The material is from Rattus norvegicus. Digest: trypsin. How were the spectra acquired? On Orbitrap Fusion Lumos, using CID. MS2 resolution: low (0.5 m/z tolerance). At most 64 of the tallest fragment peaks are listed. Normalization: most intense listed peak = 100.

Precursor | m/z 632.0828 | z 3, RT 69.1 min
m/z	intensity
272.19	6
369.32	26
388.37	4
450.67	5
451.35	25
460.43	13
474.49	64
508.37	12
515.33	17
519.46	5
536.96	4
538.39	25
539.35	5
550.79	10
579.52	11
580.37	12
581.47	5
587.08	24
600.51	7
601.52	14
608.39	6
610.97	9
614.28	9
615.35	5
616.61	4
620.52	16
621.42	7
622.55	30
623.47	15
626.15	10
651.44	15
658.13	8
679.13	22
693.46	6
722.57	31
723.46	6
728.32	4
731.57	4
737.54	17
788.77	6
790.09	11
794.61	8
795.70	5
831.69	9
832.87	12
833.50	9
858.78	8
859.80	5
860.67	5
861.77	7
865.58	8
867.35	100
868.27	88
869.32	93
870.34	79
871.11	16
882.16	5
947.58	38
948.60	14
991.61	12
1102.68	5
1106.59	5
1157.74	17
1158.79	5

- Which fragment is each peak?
  369.32: b1^2+ | 451.35: y1 | 474.49: y6^2+ or b3^2+ | 538.39: y2 | 539.35: y2 M+1 | 579.52: y8^2+ | 587.08: b5^2+ | 622.55: b6^2+ | 626.15: p-18^3+ | 651.44: y3 | 679.13: b7^2+ | 722.57: y4 or b8^2+ | 737.54: b1 | 833.50: y5-17 | 947.58: y6 | 948.60: y6 M+1 | 1157.74: y8 | 1158.79: y8 M+1

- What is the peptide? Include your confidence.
  (+304.21)-K(+304.21)PLPQALSK(+304.21)
Probability: 99%

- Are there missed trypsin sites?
  It has none.

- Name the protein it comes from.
  Exosome complex component 10 (Exosc10, D4A1X2), residues 210 to 218.